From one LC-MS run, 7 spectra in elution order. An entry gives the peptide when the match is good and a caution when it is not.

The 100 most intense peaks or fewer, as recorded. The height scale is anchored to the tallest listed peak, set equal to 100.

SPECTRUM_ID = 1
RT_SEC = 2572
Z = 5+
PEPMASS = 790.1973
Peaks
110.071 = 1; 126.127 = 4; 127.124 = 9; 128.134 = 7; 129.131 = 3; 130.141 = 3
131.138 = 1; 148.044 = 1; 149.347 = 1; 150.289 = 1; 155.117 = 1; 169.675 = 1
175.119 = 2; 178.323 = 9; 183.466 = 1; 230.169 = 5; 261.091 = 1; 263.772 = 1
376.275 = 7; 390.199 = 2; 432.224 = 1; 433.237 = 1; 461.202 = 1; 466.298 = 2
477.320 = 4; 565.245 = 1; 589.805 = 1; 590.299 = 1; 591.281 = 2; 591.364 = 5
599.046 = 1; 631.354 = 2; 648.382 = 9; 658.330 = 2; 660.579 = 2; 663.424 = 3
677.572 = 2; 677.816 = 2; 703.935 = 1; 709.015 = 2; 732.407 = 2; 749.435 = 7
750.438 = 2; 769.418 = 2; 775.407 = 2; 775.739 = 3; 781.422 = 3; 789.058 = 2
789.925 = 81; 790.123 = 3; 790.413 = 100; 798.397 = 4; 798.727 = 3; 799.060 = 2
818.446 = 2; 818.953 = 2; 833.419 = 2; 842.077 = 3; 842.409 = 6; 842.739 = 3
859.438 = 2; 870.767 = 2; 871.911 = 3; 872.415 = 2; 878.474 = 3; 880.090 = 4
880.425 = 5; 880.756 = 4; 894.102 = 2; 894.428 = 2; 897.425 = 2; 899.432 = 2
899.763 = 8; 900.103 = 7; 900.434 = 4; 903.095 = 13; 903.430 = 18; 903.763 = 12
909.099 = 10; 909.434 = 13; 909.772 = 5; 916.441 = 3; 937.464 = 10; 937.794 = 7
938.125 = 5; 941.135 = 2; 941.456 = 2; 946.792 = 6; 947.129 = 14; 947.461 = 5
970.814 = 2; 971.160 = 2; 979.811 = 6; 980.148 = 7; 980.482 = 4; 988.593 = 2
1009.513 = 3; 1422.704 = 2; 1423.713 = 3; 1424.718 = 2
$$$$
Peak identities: 376.275: y1, 477.320: y2, 591.364: y3, 648.382: y4, 749.435: y5, 878.474: y6, 1009.513: y7, 859.438: b7, 589.805: b9++, 658.330: b10++, 871.911: b15++, 798.397: b21+++, 842.077: b22+++, 880.090: b23+++, 909.099: b24+++, 946.792: b25+++, 979.811: b26+++, 631.354: y4-NH3, 732.407: y5-NH3, 941.456: b16-NH3++, 261.091: ME internal, 461.202: VMET internal, 110.071: imm H, 230.169: tag ion, 126.127: reporter, 127.124: reporter, 128.134: reporter, 129.131: reporter, 130.141: reporter, 131.138: reporter, 750.438: y5 isotope, 798.727: b21+++ isotope, 799.060: b21+++ 2nd isotope, 842.409: b22+++ isotope, 842.739: b22+++ 2nd isotope, 872.415: b15++ isotope, 880.425: b23+++ isotope, 880.756: b23+++ 2nd isotope, 909.434: b24+++ isotope, 909.772: b24+++ 2nd isotope, 947.129: b25+++ isotope, 947.461: b25+++ 2nd isotope, 980.148: b26+++ isotope, 980.482: b26+++ 2nd isotope
Proposed peptide: [TMT6plex]-TAPSGSEYRHPGASDRPQPTAMNSIVMETGNTK[TMT6plex] at M+1
How sure: highly likely
Formula: C160[13C]8H271N47[15N]2O56S2 | Explained intensity: 36% | Bonds covered: 16 of 32 | Protein match: Pleiotropic regulator 1 (PLRG1, O43660) | Taxon: Homo sapiens

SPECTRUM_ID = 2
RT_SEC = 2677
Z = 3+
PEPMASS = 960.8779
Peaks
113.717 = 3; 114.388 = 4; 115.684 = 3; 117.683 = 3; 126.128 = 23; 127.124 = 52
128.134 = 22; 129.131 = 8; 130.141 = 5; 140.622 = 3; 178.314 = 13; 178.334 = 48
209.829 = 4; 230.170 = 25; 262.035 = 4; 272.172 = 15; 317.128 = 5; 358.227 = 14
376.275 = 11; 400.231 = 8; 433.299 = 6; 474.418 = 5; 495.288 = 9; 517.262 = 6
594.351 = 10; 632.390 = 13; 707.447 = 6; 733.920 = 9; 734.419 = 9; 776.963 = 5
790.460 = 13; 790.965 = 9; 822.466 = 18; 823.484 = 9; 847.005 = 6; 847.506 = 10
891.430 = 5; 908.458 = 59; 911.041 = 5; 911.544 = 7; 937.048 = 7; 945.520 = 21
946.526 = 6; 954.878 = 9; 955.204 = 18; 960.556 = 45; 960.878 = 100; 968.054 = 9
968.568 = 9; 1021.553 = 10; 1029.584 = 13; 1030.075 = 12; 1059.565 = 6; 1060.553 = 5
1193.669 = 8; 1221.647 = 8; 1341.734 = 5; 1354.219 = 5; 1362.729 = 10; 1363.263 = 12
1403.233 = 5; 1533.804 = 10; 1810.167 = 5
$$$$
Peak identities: 376.275: y1, 632.390: y3, 945.520: y6, 1059.565: y7, 1029.584: y14++, 358.227: b1, 495.288: b2, 594.351: b3, 707.447: b4, 822.466: b5, 733.920: b9++, 790.460: b10++, 847.005: b11++, 911.041: b12++, 968.054: b13++, 954.878: parent-NH3+++, 230.170: tag ion, 126.128: reporter, 127.124: reporter, 128.134: reporter, 129.131: reporter, 130.141: reporter, 734.419: b9++ isotope, 790.965: b10++ isotope, 847.506: b11++ isotope, 911.544: b12++ isotope, 946.526: y6 isotope, 955.204: parent-NH3+++ isotope
Proposed peptide: [TMT6plex]-QHVIDGEK[TMT6plex]TIIQNPTDQQK[TMT6plex] at M+1
How sure: almost certain
Formula: C117[13C]12H214N31[15N]3O39 | Explained intensity: 44% | Bonds covered: 12 of 18 | Protein match: Proliferation-associated protein 2G4 (PA2G4, Q9UQ80) | Taxon: Homo sapiens

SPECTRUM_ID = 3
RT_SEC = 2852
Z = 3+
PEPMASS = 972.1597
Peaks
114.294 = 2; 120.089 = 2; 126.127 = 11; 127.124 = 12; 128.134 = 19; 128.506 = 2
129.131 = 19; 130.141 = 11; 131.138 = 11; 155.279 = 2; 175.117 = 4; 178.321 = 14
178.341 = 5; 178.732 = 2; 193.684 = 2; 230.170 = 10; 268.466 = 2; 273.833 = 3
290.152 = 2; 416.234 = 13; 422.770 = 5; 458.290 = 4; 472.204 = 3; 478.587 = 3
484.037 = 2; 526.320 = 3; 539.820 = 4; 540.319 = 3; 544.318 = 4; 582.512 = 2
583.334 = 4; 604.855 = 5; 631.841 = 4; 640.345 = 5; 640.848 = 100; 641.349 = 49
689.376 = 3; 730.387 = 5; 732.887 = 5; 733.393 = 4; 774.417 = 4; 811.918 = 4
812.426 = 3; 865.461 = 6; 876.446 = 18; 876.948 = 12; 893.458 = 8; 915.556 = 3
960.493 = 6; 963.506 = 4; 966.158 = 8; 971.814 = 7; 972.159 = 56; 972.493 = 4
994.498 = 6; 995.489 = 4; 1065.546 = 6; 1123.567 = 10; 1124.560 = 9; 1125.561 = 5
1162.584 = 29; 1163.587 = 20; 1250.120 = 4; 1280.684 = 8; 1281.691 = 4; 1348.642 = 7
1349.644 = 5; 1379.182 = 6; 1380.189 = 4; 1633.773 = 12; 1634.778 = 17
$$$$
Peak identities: 175.117: y1, 544.318: y4, 730.387: y6, 893.458: y7, 994.498: y8, 1065.546: y9, 1162.584: y10, 1348.642: y12, 1633.773: y15, 416.234: b2, 422.770: b4++, 915.556: b5, 458.290: b5++, 539.820: b6++, 583.334: b7++, 1280.684: b8, 640.848: b8++, 689.376: b9++, 732.887: b10++, 811.918: b12++, 876.446: b13++, 960.493: b15++, 631.841: b8-H2O++, 774.417: b11-H2O++, 966.158: parent-NH3+++, 472.204: PSTGE internal, 230.170: tag ion, 126.127: reporter, 127.124: reporter, 128.134: reporter, 129.131: reporter, 130.141: reporter, 131.138: reporter, 540.319: b6++ isotope, 641.349: b8++ isotope, 733.393: b10++ isotope, 812.426: b12++ isotope, 876.948: b13++ isotope, 1163.587: y10 isotope, 1281.691: b8 isotope, 1349.644: y12 isotope, 1634.778: y15 isotope
Proposed peptide: [TMT6plex]-ADAK[TMT6plex]AYSDPSTGEPATYGELQQR at M+1
How sure: almost certain
Formula: C120[13C]8H199N31[15N]2O44 | Explained intensity: 73% | Bonds covered: 17 of 22 | Protein match: Plectin (PLEC, Q15149) | Taxon: Homo sapiens

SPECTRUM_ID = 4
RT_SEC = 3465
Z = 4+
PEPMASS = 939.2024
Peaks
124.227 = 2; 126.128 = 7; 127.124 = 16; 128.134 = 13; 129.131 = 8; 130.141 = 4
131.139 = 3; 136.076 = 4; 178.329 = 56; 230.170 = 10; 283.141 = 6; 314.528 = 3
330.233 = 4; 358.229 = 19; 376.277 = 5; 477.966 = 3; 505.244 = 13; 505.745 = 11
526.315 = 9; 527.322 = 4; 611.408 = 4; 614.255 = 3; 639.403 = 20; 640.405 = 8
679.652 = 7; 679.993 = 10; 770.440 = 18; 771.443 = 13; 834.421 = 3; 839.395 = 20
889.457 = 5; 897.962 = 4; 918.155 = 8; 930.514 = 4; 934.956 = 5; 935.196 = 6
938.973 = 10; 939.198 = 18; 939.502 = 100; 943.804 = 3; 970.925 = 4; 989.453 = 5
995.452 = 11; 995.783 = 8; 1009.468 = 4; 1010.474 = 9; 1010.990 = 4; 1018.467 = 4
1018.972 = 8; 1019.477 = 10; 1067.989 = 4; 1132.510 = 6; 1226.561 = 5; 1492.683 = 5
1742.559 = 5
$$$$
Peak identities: 1009.468: y8, 505.244: y8++, 1018.467: y15++, 358.229: b1, 526.315: b3, 639.403: b4, 770.440: b5, 330.233: a1, 611.408: a4, 283.141: PGQ internal, 136.076: imm Y, 230.170: tag ion, 126.128: reporter, 127.124: reporter, 128.134: reporter, 129.131: reporter, 130.141: reporter, 131.139: reporter, 505.745: y8++ isotope, 527.322: b3 isotope, 640.405: b4 isotope, 771.443: b5 isotope, 1010.474: y8 isotope, 1018.972: y15++ isotope, 1019.477: y15++ 2nd isotope
Proposed peptide: [TMT6plex]-QPAIMPGQSYGLEDGSC[Carbamidomethyl]SYK[TMT6plex]DFSESRNNR at M+2
How sure: about even

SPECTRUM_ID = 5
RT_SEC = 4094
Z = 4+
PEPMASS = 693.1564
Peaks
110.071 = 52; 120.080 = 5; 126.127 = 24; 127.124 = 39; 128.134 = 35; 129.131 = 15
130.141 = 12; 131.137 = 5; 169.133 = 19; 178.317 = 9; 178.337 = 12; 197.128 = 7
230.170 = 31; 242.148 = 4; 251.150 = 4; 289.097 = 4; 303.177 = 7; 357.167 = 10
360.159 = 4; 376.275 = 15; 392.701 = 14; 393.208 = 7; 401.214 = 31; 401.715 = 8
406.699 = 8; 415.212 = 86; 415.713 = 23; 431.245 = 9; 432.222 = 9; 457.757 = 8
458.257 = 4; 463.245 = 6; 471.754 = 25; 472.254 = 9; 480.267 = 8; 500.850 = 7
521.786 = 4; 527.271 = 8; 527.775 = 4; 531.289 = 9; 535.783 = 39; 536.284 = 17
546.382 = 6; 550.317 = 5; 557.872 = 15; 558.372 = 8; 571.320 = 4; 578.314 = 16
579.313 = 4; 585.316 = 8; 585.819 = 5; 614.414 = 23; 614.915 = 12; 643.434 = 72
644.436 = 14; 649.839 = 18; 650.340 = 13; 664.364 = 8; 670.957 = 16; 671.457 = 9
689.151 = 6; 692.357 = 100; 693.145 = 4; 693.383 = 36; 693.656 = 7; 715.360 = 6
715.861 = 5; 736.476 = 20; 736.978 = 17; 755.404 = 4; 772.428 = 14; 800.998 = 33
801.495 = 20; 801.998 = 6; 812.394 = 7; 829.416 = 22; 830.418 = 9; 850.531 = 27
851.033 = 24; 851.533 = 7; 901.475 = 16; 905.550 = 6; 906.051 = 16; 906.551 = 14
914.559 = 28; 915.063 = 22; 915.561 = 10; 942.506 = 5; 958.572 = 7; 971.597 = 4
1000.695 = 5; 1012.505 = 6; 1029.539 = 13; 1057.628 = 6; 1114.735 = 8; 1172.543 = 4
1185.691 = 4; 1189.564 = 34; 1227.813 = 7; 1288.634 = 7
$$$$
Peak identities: 376.275: y1, 546.382: y3, 643.434: y4, 1000.695: y5, 500.850: y5++, 1114.735: y6, 557.872: y6++, 1227.813: y7, 614.414: y7++, 670.957: y8++, 736.476: y9++, 800.998: y10++, 850.531: y11++, 914.559: y12++, 431.245: b2, 578.314: b3, 829.416: b5, 415.212: b5++, 942.506: b6, 471.754: b6++, 535.783: b7++, 585.316: b8++, 649.839: b9++, 715.360: b10++, 905.550: y12-H2O++, 906.051: y12-NH3++, 812.394: b5-NH3, 406.699: b5-NH3++, 463.245: b6-NH3++, 527.271: b7-NH3++, 550.317: a3, 242.148: LQ internal, 251.150: HL internal, 360.159: VEM internal, 110.071: imm H, 120.080: imm F, 230.170: tag ion, 126.127: reporter, 127.124: reporter, 128.134: reporter, 129.131: reporter, 130.141: reporter, 131.137: reporter, 415.713: b5++ isotope, 472.254: b6++ isotope, 527.775: b7-NH3++ isotope, 536.284: b7++ isotope, 558.372: y6++ isotope, 579.313: b3 isotope, 585.819: b8++ isotope, 614.915: y7++ isotope, 644.436: y4 isotope, 650.340: b9++ isotope, 671.457: y8++ isotope, 715.861: b10++ isotope, 736.978: y9++ isotope, 801.495: y10++ isotope, 801.998: y10++ 2nd isotope, 830.418: b5 isotope, 851.033: y11++ isotope, 851.533: y11++ 2nd isotope, 906.551: y12-NH3++ isotope, 915.063: y12++ isotope, 915.561: y12++ 2nd isotope
Proposed peptide: [TMT6plex]-SNFNHLQVEMILNK[TMT6plex]PGLK[TMT6plex]
How sure: almost certain
Formula: C117[13C]12H212N29[15N]3O32S | Explained intensity: 70% | Bonds covered: 14 of 17 | Protein match: Aldo-keto reductase family 1 member B1 (AKR1B1, P15121) | Taxon: Homo sapiens | Cleavage: one end was not made by the enzyme

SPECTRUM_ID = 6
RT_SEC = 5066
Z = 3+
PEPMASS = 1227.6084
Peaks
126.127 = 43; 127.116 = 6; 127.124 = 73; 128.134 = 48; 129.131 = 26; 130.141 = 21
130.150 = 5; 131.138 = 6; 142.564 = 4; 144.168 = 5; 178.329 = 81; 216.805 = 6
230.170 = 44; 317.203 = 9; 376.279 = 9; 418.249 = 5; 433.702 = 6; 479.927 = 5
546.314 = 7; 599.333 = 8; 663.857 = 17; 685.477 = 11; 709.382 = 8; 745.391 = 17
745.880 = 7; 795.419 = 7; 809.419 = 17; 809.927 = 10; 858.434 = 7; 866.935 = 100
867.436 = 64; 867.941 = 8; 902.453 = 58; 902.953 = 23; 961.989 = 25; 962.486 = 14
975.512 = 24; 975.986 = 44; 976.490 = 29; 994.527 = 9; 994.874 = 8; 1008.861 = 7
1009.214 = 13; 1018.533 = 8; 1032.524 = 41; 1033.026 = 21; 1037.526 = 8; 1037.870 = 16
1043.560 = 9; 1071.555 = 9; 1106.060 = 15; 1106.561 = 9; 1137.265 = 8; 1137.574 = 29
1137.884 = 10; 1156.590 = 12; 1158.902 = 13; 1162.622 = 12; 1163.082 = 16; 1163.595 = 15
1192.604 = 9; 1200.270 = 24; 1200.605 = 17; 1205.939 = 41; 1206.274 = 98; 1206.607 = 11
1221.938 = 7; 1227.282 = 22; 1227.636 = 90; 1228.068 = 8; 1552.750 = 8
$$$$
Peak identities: 317.203: b1, 418.249: b2, 546.314: b3, 599.333: b6++, 663.857: b7++, 745.391: b8++, 809.419: b9++, 866.935: b10++, 902.453: b11++, 975.986: b12++, 1032.524: b13++, 1106.060: b14++, 1163.082: b15++, 1205.939: parent-CH4SO+++, 1227.282: parent+++, 230.170: tag ion, 126.127: reporter, 127.124: reporter, 128.134: reporter, 129.131: reporter, 130.141: reporter, 131.138: reporter, 809.927: b9++ isotope, 867.436: b10++ isotope, 867.941: b10++ 2nd isotope, 902.953: b11++ isotope, 976.490: b12++ isotope, 1033.026: b13++ isotope, 1106.561: b14++ isotope, 1206.274: parent-CH4SO+++ isotope, 1206.607: parent-CH4SO+++ 2nd isotope
Proposed peptide: [TMT6plex]-STQYMK[TMT6plex]EYQDAFLFNELK[TMT6plex]GETM[Oxidation]DTS at M+1
How sure: almost certain
Formula: C154[13C]12H254N33[15N]3O53S2 | Explained intensity: 62% | Bonds covered: 13 of 24 | Protein match: RuvB-like 2 (RUVBL2, Q9Y230) | Taxon: Homo sapiens

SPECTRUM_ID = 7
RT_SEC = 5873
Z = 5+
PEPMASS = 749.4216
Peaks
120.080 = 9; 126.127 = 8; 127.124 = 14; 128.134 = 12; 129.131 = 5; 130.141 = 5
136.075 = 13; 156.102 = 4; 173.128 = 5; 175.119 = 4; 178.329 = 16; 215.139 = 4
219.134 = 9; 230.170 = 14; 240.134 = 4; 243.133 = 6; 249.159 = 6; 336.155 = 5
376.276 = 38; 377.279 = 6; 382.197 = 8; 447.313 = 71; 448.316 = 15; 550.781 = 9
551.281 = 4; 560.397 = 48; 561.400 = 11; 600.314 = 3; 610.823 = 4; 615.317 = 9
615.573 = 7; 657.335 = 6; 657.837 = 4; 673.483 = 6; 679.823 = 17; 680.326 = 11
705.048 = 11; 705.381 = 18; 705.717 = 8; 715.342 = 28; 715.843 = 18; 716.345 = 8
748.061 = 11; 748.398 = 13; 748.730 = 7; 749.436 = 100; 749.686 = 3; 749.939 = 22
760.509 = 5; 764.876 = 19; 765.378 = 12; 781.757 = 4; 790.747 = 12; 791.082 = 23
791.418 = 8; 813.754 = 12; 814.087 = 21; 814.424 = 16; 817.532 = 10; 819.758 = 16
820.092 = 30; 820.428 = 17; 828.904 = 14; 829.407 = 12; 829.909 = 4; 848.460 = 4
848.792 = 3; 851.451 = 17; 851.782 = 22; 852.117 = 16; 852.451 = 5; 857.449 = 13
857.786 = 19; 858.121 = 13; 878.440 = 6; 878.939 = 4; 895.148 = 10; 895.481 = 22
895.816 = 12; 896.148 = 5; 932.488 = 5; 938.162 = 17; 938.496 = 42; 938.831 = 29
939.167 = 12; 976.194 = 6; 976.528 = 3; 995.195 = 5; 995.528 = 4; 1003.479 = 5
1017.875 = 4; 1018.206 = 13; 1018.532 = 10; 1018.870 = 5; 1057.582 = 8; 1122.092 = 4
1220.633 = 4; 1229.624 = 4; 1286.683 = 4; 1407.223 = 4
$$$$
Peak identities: 376.276: y1, 447.313: y2, 560.397: y3, 673.483: y4, 760.509: y5, 817.532: y6, 550.781: b7++, 679.823: b9++, 715.342: b10++, 764.876: b11++, 828.904: b12++, 878.440: b13++, 705.048: b14+++, 790.747: b16+++, 819.758: b17+++, 857.449: b18+++, 895.148: b19+++, 938.162: b20+++, 215.139: LE-CO internal, 243.133: LE internal, 230.170: tag ion, 126.127: reporter, 127.124: reporter, 128.134: reporter, 129.131: reporter, 130.141: reporter, 377.279: y1 isotope, 448.316: y2 isotope, 551.281: b7++ isotope, 561.400: y3 isotope, 680.326: b9++ isotope, 705.381: b14+++ isotope, 705.717: b14+++ 2nd isotope, 715.843: b10++ isotope, 716.345: b10++ 2nd isotope, 765.378: b11++ isotope, 791.082: b16+++ isotope, 791.418: b16+++ 2nd isotope, 820.092: b17+++ isotope, 820.428: b17+++ 2nd isotope, 829.407: b12++ isotope, 829.909: b12++ 2nd isotope, 857.786: b18+++ isotope, 858.121: b18+++ 2nd isotope, 878.939: b13++ isotope, 895.481: b19+++ isotope, 895.816: b19+++ 2nd isotope, 896.148: b19+++ 3rd isotope, 938.496: b20+++ isotope, 938.831: b20+++ 2nd isotope, 939.167: b20+++ 3rd isotope
Proposed peptide: [TMT6plex]-RDIQENDEEAVQVK[TMT6plex]EQSILELGSLLAK[TMT6plex] at M+1
How sure: highly likely
Runners-up: [TMT6plex]-RDIQENDEEAVQVK[TMT6plex]EQ[Deamidated]SILELGSLLAK[TMT6plex] [less likely]
Formula: C154[13C]12H280N39[15N]3O54 | Explained intensity: 62% | Bonds covered: 18 of 26 | Protein match: 26S proteasome non-ATPase regulatory subunit 11 (PSMD11, O00231) | Taxon: Homo sapiens

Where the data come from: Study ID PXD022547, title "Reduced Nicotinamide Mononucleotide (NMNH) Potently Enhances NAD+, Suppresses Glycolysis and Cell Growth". This one is from Homo sapiens. The enzyme used for digestion was trypsin. For these measurements the instrument was Orbitrap Fusion Lumos and fragmentation was done by HCD.